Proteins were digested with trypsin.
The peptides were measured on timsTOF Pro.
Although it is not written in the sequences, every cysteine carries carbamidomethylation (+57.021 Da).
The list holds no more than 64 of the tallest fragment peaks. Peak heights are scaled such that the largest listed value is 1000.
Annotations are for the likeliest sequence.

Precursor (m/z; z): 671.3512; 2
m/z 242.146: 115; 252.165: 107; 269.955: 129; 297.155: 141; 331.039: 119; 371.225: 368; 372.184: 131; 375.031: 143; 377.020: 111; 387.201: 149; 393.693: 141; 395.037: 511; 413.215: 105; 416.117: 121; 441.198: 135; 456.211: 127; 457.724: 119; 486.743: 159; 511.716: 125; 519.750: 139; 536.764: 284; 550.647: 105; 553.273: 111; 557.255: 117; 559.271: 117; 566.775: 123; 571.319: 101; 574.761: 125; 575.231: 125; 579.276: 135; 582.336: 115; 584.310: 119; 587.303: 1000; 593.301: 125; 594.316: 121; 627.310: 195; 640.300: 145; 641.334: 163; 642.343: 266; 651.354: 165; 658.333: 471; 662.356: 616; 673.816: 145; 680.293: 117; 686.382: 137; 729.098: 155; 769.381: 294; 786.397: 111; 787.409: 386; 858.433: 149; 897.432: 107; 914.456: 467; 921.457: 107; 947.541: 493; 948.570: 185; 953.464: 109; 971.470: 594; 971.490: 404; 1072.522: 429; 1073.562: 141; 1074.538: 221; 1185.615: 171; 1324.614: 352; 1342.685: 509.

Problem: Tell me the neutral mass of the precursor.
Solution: M = (m/z − 1.00728) × 2 = 1340.688 Da.

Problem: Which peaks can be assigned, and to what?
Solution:
- b3-H2O, 252.17
- internal QAP, 297.16
- b4, 371.23
- y7++, 393.69
- internal PDLN(+0.98), 441.20
- y9++, 457.72
- y11++, 536.76
- y12-H2O++, 584.31
- y5, 587.30
- y12++, 593.30
- y6, 658.33
- precursor-H2O++, 662.36
- y7-NH3, 769.38
- y7, 786.40
- y9-NH3, 897.43
- y9, 914.46
- y10-H2O, 953.46
- y10, 971.47
- y11, 1072.52
- y12, 1185.62

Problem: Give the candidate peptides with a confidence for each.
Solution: GVLTGGAQAPDLN(+0.98)K (confidence 0.95)

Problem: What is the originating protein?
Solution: Glutamate--tRNA ligase (gltX, Q9A721), residues 435 to 448.

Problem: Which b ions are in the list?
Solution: b4.